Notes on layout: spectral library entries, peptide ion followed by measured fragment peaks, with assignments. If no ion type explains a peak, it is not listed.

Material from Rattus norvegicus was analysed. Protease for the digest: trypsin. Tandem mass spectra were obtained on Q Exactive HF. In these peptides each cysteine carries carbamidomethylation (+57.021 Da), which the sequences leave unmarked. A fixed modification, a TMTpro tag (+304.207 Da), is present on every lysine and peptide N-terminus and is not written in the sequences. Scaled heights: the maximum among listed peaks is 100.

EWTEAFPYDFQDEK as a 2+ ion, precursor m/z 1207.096
(305.214, 16) "whole tag"
(406.262, 7) "a1+"
(434.257, 49) "b1+"
(451.320, 28) "y1+"
(580.362, 34) "y2+"
(592.341, 8) "a2+"
(620.336, 24) "b2+"
(695.389, 24) "y3+"
(721.384, 21) "b3+"
(766.303, 7) "internal PYDFQD"
(823.447, 15) "y4+"
(832.416, 7) "b4-H2O+"
(850.426, 63) "b4+"
(893.468, 10) "a5+"
(921.463, 98) "b5+"
(970.516, 39) "y5+"
(1040.537, 25) "a6+"
(1068.532, 82) "b6+"
(1085.544, 15) "y6+"
(1248.607, 7) "y7+"
(1327.643, 15) "y8-H2O+"
(1345.660, 100) "y8+"
(1443.675, 16) "b9+"
(1492.728, 24) "y9+"
(1563.769, 13) "y10+"
(2413.177, 72) "precursor+"
Probability correct: 0.99

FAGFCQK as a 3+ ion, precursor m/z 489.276
(120.081, 92) "imm F"
(289.096, 4) "internal CQ"
(305.214, 18) "whole tag"
(424.288, 8) "a1+"
(451.320, 60) "y1+"
(452.283, 23) "b1+"
(523.320, 25) "b2+"
(561.370, 4) "y2-H2O+"
(562.352, 31) "y2-NH3+"
(579.378, 25) "y2+"
(580.341, 100) "b3+"
(699.415, 32) "a4+"
(722.382, 7) "y3-NH3+"
(727.410, 35) "b4+"
(739.409, 12) "y3+"
Probability correct: 0.99